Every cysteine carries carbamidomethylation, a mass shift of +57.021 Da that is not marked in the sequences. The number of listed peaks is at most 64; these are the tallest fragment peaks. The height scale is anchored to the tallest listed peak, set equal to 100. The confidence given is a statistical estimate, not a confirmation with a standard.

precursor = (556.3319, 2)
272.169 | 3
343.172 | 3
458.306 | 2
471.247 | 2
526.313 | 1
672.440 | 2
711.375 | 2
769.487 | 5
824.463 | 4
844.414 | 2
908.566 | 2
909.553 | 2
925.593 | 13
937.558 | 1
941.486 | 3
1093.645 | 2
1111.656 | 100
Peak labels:
- y4, 458.31
- y6, 672.44
- y7, 769.49
- y8, 925.59
- b3, 343.17
- b7, 711.38
- b8, 824.46
- b9, 937.56
- y8-NH3, 908.57
- a9, 909.55
- precursor, 1111.66
Assignment: ADRPTLGLLR [0.99]
Modified residues: none
Chemical formula: C48H86N16O14
Calculated mass: 1110.6509 Da
Protein match: NagC-family transcriptional regulator (CCNA_01870, A0A0H3C8D7)
Protein positions: 262-271
Neutral mass: 1110.649 Da
Order not shown by the fragments: A1-D2, T5-L6

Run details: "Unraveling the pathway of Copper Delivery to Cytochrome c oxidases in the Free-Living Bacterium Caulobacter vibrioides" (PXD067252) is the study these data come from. The sample originates from Caulobacter vibrioides NA1000. Experimental condition: strain: NA1000; material: whole cells. Cleavage enzyme: trypsin. The mass spectrometer was timsTOF Pro.